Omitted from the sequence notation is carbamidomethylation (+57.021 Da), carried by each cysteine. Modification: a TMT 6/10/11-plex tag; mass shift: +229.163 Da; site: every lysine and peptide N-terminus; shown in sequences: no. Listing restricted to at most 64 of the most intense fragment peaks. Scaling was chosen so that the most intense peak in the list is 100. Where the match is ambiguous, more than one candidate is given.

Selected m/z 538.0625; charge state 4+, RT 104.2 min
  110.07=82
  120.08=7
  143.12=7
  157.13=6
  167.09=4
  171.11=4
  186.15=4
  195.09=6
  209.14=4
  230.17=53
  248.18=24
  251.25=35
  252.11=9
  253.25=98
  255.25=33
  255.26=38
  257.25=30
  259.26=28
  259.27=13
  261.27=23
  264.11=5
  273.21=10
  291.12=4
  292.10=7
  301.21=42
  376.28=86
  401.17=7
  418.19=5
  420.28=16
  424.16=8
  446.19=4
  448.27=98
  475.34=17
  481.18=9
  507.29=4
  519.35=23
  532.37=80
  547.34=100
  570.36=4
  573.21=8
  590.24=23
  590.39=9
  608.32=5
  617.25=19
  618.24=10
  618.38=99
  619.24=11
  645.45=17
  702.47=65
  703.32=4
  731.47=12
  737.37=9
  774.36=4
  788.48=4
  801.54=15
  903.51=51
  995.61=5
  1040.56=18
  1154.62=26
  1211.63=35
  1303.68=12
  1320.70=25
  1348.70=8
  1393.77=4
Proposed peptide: AFVAIGDHNGHVGLGVK, confident
Mods: only the fixed ones
Molecular formula: C92[13C]8H159N25[15N]2O25
Theoretical neutral mass: 2148.2210 Da
Explained intensity: 68%
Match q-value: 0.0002
Source protein: Small ribosomal subunit protein uS5 (MGAL_10B072750, A0A8B6HN22)
Residues: 170-186
Protein's organism: Mytilus galloprovincialis
Measured neutral mass: 2148.221 Da
Order not shown by the fragments: none
Fragment matches:
  376.28 y1+
  475.34 y2+
  532.37 y3+
  645.45 y4+
  702.47 y5+
  801.54 y6+
  995.61 y8+
  301.21 b1+
  448.27 b2+
  547.34 b3+
  618.38 b4+
  731.47 b5+
  788.48 b6+
  903.51 b7+
  1040.56 b8+
  1154.62 b9+
  1211.63 b10+
  1348.70 b11+
  273.21 a1+
  420.28 a2+
  519.35 a3+
  590.39 a4+
  1320.70 a11+
  143.12 internal VA-CO
  167.09 internal GH-CO
  171.11 internal VA
  195.09 internal GH
  252.11 internal HN
  424.16 internal GDHN
  446.19 internal HNGH
  110.07 imm H
  120.08 imm F
  230.17 whole tag

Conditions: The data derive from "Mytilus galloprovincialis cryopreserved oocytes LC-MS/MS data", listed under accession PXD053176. The sample was sourced from Mytilus galloprovincialis. Experimental condition: material: oocytes; multiplexed conditions: seawater control, DMSO 1.5 M, ethylene glycol 1.5 M, each cryoprotectant with flash freezing or monitored slow freezing; fraction: 7. Protease: trypsin. MS/MS acquired on LTQ Orbitrap Elite.